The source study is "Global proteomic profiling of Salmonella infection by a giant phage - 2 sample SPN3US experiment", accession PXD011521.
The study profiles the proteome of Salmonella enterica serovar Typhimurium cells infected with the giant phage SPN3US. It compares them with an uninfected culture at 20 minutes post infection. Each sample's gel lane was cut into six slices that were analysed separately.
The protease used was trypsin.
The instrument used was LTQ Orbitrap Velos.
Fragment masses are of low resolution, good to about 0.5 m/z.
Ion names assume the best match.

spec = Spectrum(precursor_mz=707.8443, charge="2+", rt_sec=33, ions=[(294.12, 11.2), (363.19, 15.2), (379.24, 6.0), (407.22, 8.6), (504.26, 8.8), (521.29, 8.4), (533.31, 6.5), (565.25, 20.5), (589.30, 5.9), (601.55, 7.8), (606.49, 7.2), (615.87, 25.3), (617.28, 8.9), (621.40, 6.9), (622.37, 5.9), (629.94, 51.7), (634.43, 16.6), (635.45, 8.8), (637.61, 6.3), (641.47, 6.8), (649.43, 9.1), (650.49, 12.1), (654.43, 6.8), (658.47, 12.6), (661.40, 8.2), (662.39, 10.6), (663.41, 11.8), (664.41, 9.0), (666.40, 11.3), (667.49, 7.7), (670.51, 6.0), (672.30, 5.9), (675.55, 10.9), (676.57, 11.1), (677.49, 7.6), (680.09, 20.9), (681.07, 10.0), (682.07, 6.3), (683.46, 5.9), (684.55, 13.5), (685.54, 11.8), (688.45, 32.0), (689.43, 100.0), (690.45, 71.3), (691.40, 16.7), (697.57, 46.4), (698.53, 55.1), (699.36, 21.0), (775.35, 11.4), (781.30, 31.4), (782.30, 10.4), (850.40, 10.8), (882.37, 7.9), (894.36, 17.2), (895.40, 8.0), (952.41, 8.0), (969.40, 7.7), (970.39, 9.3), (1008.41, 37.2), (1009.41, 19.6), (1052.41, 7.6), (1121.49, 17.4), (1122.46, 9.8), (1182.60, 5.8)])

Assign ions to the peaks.
363.19 (y3 +TSR), 565.25 (y5 +SD), 781.30 (y7 +TD), 894.36 (y8 +L), 1008.41 (y9 +N), 1121.49 (y10 +L), 629.94 (y11^2+ +H), 658.47 (y12^2+ +G), 294.12 (b3 +VGH), 407.22 (b4 +L), 521.29 (b5 +N), 634.43 (b6 +L), 850.40 (b8 +TD), 1052.41 (b10 +SD), 649.43 (y12-18^2+), 504.26 (b5-17), 617.28 (b6-17), 379.24 (a4), 698.53 (parent-18^2+), 635.45 (b6 isotope), 782.30 (y7 isotope), 895.40 (y8 isotope), 1009.41 (y9 isotope), 1122.46 (y10 isotope)

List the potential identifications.
VGHLNLTDSDTSR (very high, 99%)

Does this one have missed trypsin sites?
Missed cleavages: none.

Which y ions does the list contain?
y3, y5, y7, y8, y9, y10, y11 and y12.

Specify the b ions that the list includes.
b3, b4, b5, b6, b8 and b10.